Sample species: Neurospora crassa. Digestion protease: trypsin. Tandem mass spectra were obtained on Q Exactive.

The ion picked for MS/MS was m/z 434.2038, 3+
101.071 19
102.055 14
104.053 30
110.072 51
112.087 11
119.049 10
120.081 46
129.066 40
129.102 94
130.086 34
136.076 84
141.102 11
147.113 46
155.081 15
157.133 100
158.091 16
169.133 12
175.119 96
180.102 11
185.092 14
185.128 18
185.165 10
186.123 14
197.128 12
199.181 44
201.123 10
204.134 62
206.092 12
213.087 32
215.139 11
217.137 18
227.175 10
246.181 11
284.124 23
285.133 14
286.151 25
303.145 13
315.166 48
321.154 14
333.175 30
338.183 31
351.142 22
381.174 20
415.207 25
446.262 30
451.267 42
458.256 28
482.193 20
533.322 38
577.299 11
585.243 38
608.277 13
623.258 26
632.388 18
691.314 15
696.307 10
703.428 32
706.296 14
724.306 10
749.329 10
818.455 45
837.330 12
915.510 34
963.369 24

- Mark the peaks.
  - 147.113: y1
- 204.134: y2
- 333.175: y3
- 446.262: y4
- 577.299: y5
- 623.258: b5
- 724.306: b6
- 129.102: y1-H2O
- 130.086: y1-NH3
- 186.123: y2-H2O
- 315.166: y3-H2O
- 303.145: b2-NH3
- 706.296: b6-H2O
- 837.330: b7-H2O
- 696.307: a6
- 102.055: E immonium
- 104.053: M immonium
- 112.087: R-NH3 immonium
- 136.076: Y immonium

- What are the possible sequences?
  YRDMGTMIEGK (very strong)

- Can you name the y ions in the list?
  y1, y2, y3, y4 and y5.